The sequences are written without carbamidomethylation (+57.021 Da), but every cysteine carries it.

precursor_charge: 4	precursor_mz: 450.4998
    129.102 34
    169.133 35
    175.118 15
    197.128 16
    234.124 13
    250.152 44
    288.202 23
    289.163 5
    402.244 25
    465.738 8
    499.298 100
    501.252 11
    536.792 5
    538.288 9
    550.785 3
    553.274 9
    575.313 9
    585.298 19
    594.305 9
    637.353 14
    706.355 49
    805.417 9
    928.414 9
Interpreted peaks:
mz,ion
175.118,y1 +R
289.163,y2 +N
402.244,y3 +L
499.298,y4 +P
250.152,y4++
465.738,b9++
501.252,b10++ +A
550.785,b11++ +V
594.305,b12++ +S
Best candidate: KITGSDRGDAVSLPLNR
Certainty: 95%
Other possibilities: nothing close
PTMs: none; Explained intensity: 47%; Backbone bonds with an ion: 8 of 16; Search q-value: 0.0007; Protein's organism: Pseudomonas putida

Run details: Biological source: Pseudomonas putida KT2440. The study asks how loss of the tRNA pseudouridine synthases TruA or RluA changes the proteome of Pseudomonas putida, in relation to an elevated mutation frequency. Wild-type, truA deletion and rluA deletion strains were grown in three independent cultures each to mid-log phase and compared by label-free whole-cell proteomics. The sample: strain: PaW85 (KT2440 isogenic); material: whole cells; genotype: truA deletion; medium: M9 glucose + casamino acids; time: mid-log phase. The protease here was trypsin. The instrument in this experiment was LTQ Orbitrap XL.